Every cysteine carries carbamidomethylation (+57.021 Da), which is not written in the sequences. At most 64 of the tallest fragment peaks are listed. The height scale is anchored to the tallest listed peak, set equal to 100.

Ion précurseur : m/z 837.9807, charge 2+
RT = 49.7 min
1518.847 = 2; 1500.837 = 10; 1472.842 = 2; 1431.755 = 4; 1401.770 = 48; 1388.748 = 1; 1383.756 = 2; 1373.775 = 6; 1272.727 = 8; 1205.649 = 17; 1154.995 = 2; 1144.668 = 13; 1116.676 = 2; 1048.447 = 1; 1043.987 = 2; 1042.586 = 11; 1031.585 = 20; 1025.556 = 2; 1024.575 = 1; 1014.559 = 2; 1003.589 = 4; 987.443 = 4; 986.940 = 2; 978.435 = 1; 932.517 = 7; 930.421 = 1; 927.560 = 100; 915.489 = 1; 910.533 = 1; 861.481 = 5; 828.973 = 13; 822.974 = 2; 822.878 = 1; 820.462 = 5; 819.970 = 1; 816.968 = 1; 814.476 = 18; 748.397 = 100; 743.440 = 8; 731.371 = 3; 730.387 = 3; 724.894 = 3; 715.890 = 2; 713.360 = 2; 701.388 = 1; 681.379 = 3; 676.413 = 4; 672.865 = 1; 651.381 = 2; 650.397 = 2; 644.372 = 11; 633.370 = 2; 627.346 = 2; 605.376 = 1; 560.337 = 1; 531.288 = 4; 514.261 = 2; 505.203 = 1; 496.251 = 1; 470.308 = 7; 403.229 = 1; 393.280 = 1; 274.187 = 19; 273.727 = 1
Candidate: ILSRYDIAVIQEVR
Confidence: 99%
Alternative assignments: n/a
Modifications: none
Monoisotopic mass: 1673.9465 Da
Bond coverage: 12 of 13
Precursor neutral mass: 1673.947 Da
Order taken from the database: none
Fragment annotation:
m/z 274.187: y2 +VR
m/z 403.229: y3 +E
m/z 531.288: y4 +Q
m/z 644.372: y5 +I
m/z 743.440: y6 +V
m/z 814.476: y7 +A
m/z 927.560: y8 +I
m/z 1042.586: y9 +D
m/z 1205.649: y10 +Y
m/z 681.379: y11 2+ +R
m/z 724.894: y12 2+ +S
m/z 470.308: b4
m/z 633.370: b5 +Y
m/z 748.397: b6 +D
m/z 861.481: b7 +I
m/z 932.517: b8 +A
m/z 1031.585: b9 +V
m/z 1144.668: b10 +I
m/z 1272.727: b11 +Q
m/z 1401.770: b12 +E
m/z 701.388: b12 2+
m/z 1500.837: b13 +V
m/z 514.261: y4-NH3
m/z 627.346: y5-NH3
m/z 910.533: y8-NH3
m/z 1024.575: y9-H2O
m/z 1025.556: y9-NH3
m/z 672.865: y11-NH3 2+
m/z 1431.755: y12-NH3
m/z 715.890: y12-H2O 2+
m/z 730.387: b6-H2O
m/z 731.371: b6-NH3
m/z 915.489: b8-NH3
m/z 1014.559: b9-NH3
m/z 1383.756: b12-H2O
m/z 605.376: a5
m/z 1003.589: a9
m/z 1116.676: a10
m/z 1373.775: a12
m/z 1472.842: a13
m/z 828.973: parent-H2O 2+

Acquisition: The analysed material came from Mus musculus. The sample: genotype: humanized sickle cell disease (Townes); material: urinary exosomes. Enzymatic digestion was performed using trypsin. The spectra come from LTQ Orbitrap, and fragmentation was by CID.